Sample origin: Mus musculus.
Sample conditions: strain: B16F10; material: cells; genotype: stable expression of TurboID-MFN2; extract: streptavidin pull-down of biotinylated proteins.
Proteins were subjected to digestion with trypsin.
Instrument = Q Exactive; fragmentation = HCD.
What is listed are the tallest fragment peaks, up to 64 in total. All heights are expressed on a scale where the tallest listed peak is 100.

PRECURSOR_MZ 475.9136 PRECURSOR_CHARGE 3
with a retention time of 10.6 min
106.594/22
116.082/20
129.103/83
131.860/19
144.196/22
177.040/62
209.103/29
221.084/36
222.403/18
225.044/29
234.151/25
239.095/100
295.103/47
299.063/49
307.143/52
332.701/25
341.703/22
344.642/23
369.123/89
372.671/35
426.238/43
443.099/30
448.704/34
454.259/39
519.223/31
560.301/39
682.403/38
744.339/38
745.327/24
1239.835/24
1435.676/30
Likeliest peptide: RKPGKDPGAPDC[+57.0215]K (very likely)
Formula: C59H100N20O19S | Theoretical neutral mass: 1424.7194 Da | Precursor mass error: -0.3 ppm | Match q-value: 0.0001 | From protein: Transcription initiation factor TFIID subunit 1 (Taf1, Q80UV9) | Position in protein: 727-739 | Observed mass: 1424.719 Da | Residues whose order the peaks leave open: R1-D6, P7-A9, P10-D11, C12-K13
Peak labels:
* 129.10 = y1-H2O
* 307.14 = y2
* 560.30 = b11++
* 454.26 = b9++
* 682.40 = b6
* 744.34 = y7
* 372.67 = y7++
* 519.22 = y4
* 332.70 = b6-H2O++
* 341.70 = b6++